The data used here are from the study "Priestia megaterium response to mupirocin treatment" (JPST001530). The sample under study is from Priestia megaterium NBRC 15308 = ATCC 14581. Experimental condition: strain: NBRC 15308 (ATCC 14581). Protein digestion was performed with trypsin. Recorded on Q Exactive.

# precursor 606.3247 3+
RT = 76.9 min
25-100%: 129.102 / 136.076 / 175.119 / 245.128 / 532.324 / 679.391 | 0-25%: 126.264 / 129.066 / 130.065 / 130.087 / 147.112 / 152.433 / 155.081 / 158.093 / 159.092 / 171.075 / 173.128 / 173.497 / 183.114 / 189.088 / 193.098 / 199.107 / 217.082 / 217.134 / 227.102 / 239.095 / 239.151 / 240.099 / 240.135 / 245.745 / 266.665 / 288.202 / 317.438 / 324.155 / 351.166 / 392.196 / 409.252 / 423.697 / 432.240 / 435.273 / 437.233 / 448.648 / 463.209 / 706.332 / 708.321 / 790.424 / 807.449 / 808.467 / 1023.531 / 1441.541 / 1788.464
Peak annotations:
158.093	y1-17
175.119	y1
189.088	int(SE-28)
199.107	int(TP)
217.082	int(SE)
217.134	int(FP-28)
227.102	int(PE)
239.151	b2-18
240.135	b2-17
245.128	int(FP)
266.665	y4(2+)
288.202	y2
324.155	int(PPE)
392.196	int(FPF)
435.273	y3
532.324	y4
679.391	y5
790.424	y6-17
807.449	y6
1023.531	y8
Assignment: QKTPPELSEQFPFIR [firm, 99%]
Explained intensity: 53%
Observed mass: 1815.952 Da